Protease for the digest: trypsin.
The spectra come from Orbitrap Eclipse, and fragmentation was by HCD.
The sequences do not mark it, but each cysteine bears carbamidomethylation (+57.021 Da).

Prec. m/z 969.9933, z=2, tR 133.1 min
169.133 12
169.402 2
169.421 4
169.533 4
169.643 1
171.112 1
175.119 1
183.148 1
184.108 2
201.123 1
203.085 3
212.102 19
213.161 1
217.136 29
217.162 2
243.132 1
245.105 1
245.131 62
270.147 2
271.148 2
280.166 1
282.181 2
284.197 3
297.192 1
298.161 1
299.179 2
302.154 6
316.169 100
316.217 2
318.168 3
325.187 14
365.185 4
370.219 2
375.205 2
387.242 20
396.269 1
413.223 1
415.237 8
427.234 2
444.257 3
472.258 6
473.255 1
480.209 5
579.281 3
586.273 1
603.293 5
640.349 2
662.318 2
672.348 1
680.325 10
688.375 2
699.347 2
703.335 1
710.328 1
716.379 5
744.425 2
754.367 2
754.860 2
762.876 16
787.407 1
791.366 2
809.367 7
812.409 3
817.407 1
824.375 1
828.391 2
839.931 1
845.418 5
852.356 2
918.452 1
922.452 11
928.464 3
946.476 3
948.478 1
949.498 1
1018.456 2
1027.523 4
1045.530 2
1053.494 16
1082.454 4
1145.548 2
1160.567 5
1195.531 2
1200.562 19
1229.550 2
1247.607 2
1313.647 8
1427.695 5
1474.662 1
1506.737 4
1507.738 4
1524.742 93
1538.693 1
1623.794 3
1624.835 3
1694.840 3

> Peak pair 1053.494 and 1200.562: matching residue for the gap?
For a gap of 147.068, the match is phenylalanine (F), with residue mass 147.068.

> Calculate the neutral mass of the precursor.
A neutral mass of 1937.972 Da follows from (m/z − 1.00728) × 2.

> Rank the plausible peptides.
LMAVPNLFMLETVDSMK (fairly high, 90%)

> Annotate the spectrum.
  171.112 internal AV
  184.108 internal PN-CO
  201.123 internal TV
  203.085 internal MA
  212.102 internal PN
  217.136 a2+
  243.132 internal LE
  245.131 b2+
  298.161 b3-H2O+
  302.154 internal MAV
  316.169 b3+
  325.187 internal PNL
  365.185 y3+
  387.242 a4+
  415.237 b4+
  472.258 internal PNLF
  480.209 y4+
  579.281 y5+
  603.293 internal PNLFM
  662.318 y6-H2O+
  680.325 y6+
  716.379 internal PNLFML
  754.367 y13-NH3++
  762.876 y13++
  791.366 y7-H2O+
  809.367 y7+
  812.409 y14++
  922.452 y8+
  1053.494 y9+
  1200.562 y10+
  1313.647 y11+
  1427.695 y12+
  1506.737 y13-H2O+
  1507.738 y13-H2O+ isotope
  1524.742 y13+
  1694.840 y15+

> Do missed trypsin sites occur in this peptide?
No.